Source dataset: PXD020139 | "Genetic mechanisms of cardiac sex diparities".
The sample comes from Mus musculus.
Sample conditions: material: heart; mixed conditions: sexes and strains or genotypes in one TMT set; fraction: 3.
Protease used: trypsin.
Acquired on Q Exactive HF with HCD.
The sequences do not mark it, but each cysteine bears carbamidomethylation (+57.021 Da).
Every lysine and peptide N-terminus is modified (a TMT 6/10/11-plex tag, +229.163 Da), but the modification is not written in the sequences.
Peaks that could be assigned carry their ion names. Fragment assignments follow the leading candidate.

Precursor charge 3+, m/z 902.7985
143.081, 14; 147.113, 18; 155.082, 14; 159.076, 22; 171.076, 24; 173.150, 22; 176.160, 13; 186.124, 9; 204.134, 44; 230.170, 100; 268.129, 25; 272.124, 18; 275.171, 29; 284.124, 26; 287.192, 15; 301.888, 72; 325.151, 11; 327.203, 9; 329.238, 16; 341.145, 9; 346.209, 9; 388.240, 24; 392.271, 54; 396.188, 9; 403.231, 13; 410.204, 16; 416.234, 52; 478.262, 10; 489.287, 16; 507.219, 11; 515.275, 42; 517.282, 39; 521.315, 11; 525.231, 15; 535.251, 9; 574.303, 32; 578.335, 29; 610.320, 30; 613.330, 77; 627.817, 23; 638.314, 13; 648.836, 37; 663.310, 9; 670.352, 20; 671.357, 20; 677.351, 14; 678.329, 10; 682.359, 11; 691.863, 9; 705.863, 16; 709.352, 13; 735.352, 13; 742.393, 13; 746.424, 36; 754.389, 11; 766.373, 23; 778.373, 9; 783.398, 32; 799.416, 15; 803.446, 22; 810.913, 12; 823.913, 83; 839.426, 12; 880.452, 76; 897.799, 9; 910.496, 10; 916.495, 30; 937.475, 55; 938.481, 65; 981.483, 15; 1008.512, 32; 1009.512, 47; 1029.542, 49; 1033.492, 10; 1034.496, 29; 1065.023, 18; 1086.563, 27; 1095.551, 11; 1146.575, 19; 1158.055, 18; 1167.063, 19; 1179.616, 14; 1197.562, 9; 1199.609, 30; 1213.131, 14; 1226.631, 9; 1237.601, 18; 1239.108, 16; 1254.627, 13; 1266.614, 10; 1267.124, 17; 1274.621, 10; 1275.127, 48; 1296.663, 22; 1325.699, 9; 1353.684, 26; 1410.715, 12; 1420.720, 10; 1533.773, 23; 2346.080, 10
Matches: no reliable match
Observed mass: 2705.374 Da